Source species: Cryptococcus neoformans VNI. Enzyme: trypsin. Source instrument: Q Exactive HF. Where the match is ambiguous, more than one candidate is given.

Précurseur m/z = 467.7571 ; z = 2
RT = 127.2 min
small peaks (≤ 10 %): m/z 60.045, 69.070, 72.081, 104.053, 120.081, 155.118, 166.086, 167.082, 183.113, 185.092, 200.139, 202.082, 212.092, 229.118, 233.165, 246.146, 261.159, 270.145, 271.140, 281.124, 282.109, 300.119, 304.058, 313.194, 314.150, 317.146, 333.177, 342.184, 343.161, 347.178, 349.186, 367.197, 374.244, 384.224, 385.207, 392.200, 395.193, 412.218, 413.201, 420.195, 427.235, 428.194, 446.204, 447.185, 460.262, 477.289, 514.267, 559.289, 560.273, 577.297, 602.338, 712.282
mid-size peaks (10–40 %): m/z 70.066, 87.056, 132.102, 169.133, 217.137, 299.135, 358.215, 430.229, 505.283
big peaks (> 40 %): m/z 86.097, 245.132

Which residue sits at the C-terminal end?
L/I, that is, leucine or isoleucine.

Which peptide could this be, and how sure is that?
IMLFPSNI (0.99)

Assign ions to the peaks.
60.045 [immonium S], 70.066 [immonium P], 86.097 [immonium L/I], 87.056 [immonium N], 104.053 [immonium M], 120.081 [immonium F], 132.102 [y1], 167.082 [internal PS-H2O], 185.092 [internal PS], 202.082 [internal SN], 217.137 [a2], 229.118 [y2-NH3], 233.165 [internal LF-CO], 245.132 [b2], 246.146 [y2], 261.159 [internal LF], 281.124 [internal PSN-H2O], 299.135 [internal PSN], 333.177 [y3], 358.215 [b3], 392.200 [internal MLF], 412.218 [y4-H2O], 413.201 [y4-NH3], 430.229 [y4], 446.204 [internal FPSN], 477.289 [a4], 505.283 [b4], 559.289 [y5-H2O], 560.273 [y5-NH3], 577.297 [y5], 602.338 [b5]

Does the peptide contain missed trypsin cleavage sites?
None present.

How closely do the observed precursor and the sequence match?
That is an error of +0.3 ppm, since the calculated m/z is 467.7570.

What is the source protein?
Large subunit ribosomal protein L33-b (CNAG_05800, J9VU28), residues 98 to 105.

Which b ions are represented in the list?
b2, b3, b4 and b5.